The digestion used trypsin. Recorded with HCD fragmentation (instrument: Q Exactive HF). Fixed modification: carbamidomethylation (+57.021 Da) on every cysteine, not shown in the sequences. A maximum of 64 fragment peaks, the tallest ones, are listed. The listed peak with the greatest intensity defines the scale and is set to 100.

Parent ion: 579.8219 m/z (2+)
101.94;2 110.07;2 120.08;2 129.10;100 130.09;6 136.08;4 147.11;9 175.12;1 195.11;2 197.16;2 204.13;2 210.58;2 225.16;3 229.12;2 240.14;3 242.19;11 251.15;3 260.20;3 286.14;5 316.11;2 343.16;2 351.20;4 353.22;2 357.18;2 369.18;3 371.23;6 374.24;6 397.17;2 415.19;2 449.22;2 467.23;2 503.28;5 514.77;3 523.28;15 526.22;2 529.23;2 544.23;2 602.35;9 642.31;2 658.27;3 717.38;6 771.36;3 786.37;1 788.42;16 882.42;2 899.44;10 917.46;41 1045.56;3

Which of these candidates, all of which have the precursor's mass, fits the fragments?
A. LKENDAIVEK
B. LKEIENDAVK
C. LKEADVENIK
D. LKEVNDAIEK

C, peptide LKEADVENIK. Matched b and y ions: 7 for A, 7 for B, 13 for C and 7 for D.

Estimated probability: 99%
Fragment ions: 129.10: y1-H2O, 130.09: y1-NH3, 147.11: y1, 225.16: b2-NH3, 229.12: int VE, 242.19: b2, 260.20: y2, 286.14: int ADV, 316.11: int EAD, 343.16: int VEN, 353.22: b3-H2O, 357.18: int ENI, 371.23: b3, 374.24: y3, 415.19: int EADV, 503.28: y4, 514.77: y9-NH3++, 523.28: y9++, 602.35: y5, 717.38: y6, 788.42: y7, 882.42: b8-NH3, 899.44: b8, 917.46: y8, 1045.56: y9